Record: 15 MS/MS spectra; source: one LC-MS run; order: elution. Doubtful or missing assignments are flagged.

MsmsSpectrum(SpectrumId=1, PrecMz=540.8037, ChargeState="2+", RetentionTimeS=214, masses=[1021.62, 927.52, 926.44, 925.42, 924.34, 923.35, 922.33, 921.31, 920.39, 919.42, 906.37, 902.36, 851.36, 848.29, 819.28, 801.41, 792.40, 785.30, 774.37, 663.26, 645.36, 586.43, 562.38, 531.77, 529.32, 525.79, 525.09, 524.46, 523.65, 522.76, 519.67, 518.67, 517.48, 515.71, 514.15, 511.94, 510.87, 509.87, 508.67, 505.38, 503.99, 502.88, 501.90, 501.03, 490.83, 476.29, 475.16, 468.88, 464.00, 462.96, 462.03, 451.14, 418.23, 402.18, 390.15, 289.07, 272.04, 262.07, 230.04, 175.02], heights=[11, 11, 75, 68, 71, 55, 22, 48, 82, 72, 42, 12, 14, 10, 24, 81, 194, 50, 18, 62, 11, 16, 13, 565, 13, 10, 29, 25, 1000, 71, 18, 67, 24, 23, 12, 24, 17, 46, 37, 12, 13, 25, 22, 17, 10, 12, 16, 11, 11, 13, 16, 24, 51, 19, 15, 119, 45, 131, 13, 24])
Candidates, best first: {"(+304.21)-IGSTENR": "fair, 80%"}
Explained peaks:
175.02 y1
289.07 y2
792.40 b5
906.37 b6
272.04 y2-NH3
531.77 parent-H2O²⁺

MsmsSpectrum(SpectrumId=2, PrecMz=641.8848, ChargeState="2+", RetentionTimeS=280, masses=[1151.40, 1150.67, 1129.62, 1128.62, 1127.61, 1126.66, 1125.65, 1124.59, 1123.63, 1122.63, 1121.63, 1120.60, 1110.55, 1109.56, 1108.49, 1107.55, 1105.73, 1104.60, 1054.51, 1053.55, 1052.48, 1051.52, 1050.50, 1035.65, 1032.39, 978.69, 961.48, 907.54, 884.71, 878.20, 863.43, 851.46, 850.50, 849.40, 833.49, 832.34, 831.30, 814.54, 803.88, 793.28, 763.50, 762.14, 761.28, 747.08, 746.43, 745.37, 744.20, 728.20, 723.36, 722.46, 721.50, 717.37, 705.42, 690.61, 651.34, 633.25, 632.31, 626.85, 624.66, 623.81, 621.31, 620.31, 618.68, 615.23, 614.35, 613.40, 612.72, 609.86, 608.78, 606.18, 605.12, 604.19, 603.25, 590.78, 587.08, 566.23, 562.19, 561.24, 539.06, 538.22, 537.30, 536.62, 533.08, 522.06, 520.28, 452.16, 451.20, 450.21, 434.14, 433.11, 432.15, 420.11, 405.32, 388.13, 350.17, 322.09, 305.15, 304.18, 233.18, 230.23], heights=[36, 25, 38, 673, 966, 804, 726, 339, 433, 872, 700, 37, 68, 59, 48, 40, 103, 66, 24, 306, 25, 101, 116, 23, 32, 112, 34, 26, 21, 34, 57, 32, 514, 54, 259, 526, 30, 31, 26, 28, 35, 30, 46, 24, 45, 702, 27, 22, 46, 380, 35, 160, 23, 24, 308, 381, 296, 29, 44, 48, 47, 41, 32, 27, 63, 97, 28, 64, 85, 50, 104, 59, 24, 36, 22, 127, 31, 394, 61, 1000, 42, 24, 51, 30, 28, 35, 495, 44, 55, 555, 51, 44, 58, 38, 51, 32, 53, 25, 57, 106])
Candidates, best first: no peptide assigned

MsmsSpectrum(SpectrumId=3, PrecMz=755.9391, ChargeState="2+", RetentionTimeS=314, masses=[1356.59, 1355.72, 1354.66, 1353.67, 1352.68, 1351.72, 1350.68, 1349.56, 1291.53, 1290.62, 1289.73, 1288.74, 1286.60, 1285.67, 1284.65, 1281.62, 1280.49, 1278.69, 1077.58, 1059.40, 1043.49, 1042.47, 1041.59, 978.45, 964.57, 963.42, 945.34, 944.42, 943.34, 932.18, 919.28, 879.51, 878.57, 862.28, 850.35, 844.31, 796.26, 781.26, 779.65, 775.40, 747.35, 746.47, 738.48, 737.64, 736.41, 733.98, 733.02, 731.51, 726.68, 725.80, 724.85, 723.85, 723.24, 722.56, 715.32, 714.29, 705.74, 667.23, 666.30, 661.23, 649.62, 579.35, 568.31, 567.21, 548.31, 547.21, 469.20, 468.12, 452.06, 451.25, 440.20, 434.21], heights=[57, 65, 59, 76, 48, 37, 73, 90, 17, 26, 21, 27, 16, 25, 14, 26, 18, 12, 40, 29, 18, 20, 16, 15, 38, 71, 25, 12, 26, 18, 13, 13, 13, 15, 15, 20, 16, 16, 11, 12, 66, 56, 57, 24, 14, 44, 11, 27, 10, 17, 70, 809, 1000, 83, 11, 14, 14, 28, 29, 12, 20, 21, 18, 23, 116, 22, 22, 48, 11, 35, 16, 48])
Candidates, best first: {"(+304.21)-ELNNSTPK(+304.21)": "good, 90%"}
Explained peaks:
451.25 y1
548.31 y2
1077.58 y7
547.21 b2
963.42 b6
1042.47 b7-H2O
452.06 y1 iso1

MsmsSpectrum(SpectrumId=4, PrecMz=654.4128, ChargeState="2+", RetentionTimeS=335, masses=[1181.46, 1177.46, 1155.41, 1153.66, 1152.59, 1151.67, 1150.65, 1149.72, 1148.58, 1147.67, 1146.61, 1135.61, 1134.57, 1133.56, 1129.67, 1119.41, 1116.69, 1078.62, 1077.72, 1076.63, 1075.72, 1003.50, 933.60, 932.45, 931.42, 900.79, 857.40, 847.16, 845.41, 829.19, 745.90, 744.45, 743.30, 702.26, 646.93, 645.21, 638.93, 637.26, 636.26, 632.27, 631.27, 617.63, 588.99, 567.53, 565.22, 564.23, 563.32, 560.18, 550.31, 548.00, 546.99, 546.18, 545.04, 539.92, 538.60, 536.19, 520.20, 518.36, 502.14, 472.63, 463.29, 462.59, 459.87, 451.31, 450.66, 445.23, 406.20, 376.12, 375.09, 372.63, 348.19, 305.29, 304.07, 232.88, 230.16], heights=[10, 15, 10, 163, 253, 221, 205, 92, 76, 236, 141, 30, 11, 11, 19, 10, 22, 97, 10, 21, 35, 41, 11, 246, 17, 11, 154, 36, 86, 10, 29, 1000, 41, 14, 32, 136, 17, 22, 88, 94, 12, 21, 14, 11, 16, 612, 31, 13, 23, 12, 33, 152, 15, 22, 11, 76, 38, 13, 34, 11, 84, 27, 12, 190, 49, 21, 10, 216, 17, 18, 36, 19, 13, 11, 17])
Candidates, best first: {"(+304.21)-ASTPPVK(+304.21)": "fair, 70%"}
Explained peaks:
451.31 y1
550.31 y2
744.45 y4
845.41 y5
932.45 y6
376.12 b1
463.29 b2
564.23 b3
857.40 b6
445.23 b2-H2O
546.18 b3-H2O
348.19 a1
536.19 a3
645.21 parent-H2O²⁺
546.99 b3-H2O iso1
565.22 b3 iso1
933.60 y6 iso1

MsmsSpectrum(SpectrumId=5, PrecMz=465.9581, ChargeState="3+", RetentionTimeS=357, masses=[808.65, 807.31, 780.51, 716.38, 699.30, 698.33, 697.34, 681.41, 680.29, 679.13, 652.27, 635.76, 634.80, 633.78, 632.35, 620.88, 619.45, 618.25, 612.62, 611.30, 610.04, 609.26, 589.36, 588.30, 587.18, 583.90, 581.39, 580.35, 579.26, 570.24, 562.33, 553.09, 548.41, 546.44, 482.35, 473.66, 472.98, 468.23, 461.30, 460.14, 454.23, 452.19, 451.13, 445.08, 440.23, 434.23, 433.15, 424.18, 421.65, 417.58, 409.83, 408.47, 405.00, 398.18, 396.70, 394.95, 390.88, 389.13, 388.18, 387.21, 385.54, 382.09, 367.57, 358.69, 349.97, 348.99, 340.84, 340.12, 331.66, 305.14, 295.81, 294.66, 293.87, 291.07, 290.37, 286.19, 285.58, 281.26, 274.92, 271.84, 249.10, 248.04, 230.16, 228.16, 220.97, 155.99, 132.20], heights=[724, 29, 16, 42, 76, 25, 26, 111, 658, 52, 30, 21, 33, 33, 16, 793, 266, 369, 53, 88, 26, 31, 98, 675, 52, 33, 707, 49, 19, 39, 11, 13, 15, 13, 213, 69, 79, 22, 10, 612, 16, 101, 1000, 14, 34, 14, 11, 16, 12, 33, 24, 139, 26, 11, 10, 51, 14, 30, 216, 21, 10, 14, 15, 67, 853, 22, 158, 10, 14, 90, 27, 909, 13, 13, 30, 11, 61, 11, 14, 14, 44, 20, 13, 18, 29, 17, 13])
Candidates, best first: unknown

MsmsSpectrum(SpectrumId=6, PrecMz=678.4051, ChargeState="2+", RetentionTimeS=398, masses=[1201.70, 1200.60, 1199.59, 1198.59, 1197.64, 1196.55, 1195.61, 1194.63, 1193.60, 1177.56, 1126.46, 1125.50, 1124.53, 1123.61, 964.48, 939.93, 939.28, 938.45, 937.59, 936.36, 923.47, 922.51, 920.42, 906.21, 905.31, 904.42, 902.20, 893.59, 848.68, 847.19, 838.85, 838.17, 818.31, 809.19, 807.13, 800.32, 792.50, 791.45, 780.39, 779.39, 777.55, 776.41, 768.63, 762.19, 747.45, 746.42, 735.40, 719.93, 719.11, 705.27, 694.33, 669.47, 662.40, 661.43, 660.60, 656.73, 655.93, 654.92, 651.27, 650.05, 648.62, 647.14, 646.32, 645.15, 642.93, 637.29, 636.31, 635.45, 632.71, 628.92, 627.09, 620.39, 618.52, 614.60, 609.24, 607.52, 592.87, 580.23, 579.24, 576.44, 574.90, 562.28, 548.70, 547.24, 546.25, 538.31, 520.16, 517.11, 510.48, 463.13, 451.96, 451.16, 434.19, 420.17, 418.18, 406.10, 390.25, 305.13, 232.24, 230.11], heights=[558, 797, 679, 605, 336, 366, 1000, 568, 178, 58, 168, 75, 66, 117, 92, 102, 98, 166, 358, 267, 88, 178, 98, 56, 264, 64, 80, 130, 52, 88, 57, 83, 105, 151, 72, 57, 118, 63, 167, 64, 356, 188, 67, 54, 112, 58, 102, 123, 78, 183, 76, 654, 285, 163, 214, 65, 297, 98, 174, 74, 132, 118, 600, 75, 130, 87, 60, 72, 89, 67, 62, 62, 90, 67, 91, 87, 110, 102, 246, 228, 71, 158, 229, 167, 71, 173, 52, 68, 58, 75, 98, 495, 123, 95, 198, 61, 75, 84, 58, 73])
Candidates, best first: {"(+304.21)-SALEAEK(+304.21)": "good, 85%"}
Explained peaks:
451.16 y1
651.27 y3
780.39 y4
893.59 y5
964.48 y6
463.13 b2
576.44 b3
705.27 b4
776.41 b5
905.31 b6
434.19 y1-NH3
562.28 y2-H2O
762.19 y4-H2O
669.47 parent-H2O²⁺
451.96 y1 iso1
906.21 b6 iso1

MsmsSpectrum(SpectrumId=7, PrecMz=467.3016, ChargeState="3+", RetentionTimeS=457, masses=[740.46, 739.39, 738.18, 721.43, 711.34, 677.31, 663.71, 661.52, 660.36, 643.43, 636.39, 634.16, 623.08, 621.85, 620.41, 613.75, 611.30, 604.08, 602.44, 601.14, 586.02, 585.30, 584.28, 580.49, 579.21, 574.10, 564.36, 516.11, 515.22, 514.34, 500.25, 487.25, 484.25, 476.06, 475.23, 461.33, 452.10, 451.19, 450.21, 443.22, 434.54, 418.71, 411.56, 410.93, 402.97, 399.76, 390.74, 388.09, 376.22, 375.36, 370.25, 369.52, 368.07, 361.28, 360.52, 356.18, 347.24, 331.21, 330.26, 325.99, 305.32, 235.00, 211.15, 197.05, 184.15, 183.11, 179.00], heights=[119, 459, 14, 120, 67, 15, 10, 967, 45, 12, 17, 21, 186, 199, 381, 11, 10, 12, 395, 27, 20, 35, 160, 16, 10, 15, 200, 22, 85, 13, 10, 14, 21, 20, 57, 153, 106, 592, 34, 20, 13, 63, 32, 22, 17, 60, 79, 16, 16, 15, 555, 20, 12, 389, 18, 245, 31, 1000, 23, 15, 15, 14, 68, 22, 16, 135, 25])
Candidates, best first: no peptide assigned

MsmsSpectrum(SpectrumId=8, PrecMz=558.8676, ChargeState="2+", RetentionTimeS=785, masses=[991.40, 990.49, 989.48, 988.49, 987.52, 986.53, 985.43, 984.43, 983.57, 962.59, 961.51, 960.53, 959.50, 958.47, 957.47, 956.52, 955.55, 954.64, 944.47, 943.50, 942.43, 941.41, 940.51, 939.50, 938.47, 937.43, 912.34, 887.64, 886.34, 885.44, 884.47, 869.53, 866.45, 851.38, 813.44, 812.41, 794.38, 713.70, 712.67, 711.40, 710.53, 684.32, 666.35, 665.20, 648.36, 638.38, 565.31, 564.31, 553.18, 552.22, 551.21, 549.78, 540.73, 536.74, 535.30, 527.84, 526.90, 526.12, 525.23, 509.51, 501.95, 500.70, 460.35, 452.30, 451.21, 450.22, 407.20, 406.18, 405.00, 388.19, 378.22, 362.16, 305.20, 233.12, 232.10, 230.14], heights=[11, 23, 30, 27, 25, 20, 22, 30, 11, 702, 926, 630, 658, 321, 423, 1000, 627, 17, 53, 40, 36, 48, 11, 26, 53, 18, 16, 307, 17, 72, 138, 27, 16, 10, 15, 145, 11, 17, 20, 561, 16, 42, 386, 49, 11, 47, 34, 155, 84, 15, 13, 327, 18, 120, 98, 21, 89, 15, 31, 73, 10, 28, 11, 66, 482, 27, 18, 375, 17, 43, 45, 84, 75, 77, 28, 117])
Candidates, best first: unassigned

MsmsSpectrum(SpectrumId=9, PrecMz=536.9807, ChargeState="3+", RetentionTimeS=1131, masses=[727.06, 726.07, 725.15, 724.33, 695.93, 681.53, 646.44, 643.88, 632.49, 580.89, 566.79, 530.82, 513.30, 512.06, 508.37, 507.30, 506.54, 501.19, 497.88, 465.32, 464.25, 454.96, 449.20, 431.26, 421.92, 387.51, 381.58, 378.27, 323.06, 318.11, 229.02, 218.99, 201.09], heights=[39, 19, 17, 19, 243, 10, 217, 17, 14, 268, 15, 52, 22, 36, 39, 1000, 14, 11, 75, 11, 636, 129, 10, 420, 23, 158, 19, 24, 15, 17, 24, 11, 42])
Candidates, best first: unknown

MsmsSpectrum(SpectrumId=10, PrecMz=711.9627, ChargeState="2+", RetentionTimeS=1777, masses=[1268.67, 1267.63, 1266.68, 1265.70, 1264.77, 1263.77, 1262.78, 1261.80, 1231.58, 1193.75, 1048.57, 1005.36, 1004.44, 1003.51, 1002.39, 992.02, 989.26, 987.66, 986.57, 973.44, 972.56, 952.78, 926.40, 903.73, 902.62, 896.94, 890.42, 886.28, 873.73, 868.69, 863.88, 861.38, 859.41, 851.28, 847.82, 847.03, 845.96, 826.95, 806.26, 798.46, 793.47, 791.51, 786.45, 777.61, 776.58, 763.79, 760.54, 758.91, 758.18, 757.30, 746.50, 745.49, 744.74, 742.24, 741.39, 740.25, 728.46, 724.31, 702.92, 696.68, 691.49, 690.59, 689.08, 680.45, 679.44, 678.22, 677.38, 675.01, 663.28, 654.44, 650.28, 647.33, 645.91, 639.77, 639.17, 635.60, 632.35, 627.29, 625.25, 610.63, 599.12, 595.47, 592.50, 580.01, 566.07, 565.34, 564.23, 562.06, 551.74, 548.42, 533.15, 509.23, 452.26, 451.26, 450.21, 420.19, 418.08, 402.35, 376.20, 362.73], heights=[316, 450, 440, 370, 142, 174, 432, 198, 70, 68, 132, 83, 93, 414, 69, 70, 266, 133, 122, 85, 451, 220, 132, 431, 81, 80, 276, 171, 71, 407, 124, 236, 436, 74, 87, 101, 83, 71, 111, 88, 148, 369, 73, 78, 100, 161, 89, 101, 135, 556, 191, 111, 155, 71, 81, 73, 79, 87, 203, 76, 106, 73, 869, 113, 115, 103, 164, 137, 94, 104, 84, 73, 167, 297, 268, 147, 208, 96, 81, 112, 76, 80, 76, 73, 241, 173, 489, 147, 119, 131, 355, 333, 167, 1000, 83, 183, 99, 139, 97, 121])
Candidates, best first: {"(+304.21)-DLNVLLK(+304.21)": "speculative, 35%", "(+304.21)-DIVNIIK(+304.21)": "speculative, 25%"}
Explained peaks (top candidate):
451.26 y1
564.23 y2
677.38 y3
890.42 y5
1003.51 y6
420.19 b1
533.15 b2
647.33 b3
859.41 b5
972.56 b6
702.92 parent-H2O²⁺
452.26 y1 iso1
565.34 y2 iso1
973.44 b6 iso1
1004.44 y6 iso1

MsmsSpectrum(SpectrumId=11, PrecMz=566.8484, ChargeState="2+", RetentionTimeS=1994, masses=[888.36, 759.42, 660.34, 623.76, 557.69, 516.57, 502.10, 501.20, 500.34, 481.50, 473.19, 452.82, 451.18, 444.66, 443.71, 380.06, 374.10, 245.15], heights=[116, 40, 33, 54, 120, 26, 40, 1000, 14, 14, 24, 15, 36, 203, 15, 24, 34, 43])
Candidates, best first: unassigned

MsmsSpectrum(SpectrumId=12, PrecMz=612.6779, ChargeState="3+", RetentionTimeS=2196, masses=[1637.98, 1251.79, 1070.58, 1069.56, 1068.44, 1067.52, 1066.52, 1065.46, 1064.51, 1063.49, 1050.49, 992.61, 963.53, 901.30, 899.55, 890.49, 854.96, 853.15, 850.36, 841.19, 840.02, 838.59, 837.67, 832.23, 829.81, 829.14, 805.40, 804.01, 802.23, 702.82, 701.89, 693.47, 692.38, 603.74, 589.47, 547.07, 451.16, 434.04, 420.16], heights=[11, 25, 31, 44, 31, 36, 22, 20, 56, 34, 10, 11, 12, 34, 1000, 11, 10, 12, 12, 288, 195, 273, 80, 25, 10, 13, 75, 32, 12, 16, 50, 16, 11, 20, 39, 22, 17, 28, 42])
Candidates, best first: none found

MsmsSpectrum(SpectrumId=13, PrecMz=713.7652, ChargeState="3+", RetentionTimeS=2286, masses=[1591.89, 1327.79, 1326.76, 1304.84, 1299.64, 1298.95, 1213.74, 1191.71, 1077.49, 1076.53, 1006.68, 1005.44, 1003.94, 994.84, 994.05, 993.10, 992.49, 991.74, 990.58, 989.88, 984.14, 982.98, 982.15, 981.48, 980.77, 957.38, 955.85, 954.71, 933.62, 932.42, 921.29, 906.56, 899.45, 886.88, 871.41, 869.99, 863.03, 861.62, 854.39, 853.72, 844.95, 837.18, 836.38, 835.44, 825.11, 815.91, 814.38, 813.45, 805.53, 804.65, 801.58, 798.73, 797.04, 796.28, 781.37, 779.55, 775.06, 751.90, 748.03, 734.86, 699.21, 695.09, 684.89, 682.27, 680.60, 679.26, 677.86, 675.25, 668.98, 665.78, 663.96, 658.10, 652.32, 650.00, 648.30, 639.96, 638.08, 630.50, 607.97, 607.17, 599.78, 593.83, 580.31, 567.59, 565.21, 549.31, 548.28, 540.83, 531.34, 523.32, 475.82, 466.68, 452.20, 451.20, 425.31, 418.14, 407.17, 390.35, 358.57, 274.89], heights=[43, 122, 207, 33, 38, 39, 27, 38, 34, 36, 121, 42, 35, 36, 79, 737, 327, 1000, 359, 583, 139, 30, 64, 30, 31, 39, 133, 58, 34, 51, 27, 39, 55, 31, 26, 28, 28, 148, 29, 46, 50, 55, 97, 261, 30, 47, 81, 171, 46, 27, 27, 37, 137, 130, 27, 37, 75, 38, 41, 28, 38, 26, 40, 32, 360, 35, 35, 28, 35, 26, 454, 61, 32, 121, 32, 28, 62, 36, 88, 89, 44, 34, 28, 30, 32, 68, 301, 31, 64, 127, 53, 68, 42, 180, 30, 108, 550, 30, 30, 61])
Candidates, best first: unassigned

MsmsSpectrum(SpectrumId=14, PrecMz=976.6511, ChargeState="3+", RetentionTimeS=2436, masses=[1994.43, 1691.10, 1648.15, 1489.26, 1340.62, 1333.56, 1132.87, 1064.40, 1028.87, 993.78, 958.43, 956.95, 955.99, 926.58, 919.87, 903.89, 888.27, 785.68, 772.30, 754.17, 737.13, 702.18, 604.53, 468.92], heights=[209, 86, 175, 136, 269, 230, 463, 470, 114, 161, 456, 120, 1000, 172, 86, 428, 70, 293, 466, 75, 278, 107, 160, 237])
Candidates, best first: none found

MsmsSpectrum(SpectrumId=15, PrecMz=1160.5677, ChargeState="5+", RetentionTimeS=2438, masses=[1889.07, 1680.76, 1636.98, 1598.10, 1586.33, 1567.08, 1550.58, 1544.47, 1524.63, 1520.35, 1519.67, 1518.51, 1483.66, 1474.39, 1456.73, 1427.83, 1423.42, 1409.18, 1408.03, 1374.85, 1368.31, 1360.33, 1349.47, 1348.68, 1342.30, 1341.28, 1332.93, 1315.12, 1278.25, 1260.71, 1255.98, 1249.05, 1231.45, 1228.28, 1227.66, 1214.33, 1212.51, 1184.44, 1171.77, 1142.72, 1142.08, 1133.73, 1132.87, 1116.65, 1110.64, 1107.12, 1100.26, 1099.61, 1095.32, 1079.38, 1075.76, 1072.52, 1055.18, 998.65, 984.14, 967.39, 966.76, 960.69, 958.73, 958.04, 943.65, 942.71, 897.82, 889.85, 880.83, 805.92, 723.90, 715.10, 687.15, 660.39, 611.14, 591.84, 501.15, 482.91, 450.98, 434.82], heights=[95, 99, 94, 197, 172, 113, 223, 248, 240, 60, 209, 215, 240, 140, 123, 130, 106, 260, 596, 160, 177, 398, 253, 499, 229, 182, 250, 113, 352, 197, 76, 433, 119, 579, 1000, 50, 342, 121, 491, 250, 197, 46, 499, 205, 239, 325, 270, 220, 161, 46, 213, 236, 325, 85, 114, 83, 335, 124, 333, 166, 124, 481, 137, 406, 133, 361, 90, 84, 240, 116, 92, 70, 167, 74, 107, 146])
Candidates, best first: unidentified

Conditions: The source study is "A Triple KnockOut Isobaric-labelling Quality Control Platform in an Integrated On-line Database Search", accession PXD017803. Sample organism: Saccharomyces cerevisiae. The peptides come from proteins digested with trypsin. Fragmentation by CID. Expect fragment mass errors of up to 0.5 m/z.